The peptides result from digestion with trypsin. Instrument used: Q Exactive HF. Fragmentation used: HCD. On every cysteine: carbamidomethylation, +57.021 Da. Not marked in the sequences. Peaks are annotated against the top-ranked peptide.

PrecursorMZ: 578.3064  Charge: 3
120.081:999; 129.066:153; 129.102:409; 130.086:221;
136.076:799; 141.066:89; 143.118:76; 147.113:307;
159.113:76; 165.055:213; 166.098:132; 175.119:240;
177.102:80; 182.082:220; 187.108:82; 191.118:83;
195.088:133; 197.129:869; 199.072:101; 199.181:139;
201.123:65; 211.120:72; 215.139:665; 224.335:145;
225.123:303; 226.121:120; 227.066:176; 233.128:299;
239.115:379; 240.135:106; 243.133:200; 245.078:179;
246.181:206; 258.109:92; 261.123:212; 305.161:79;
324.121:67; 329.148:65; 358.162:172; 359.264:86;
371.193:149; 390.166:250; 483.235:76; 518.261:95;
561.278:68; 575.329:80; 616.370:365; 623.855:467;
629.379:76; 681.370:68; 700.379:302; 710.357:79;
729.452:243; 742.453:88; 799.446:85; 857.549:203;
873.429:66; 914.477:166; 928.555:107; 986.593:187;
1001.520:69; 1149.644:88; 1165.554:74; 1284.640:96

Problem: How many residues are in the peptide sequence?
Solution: Residue count: 15.

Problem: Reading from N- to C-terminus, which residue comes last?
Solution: Lysine, K.

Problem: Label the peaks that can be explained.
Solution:
y1: 147.11
y2: 246.18
y3: 359.26
y6: 616.37
y7: 729.45
y8: 857.55
y9: 986.59
y10: 1149.64
y10(2+): 575.33
y11(2+): 623.86
y12(2+): 681.37
b2: 243.13
y1-H2O: 129.10
y1-NH3: 130.09
b2-H2O: 225.12
a2: 215.14
int. GAE: 258.11
int. LED: 358.16
int. IGAE: 371.19
int. PYE: 390.17
int. PYEK: 518.26
Imm-Y: 136.08

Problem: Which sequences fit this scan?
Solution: ELEDPYEKIGAELVK, confident, 99%

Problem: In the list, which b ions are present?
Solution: b2.

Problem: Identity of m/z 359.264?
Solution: That's y3 at m/z 359.264, in other words the last 3 residues (LVK), charge 1+.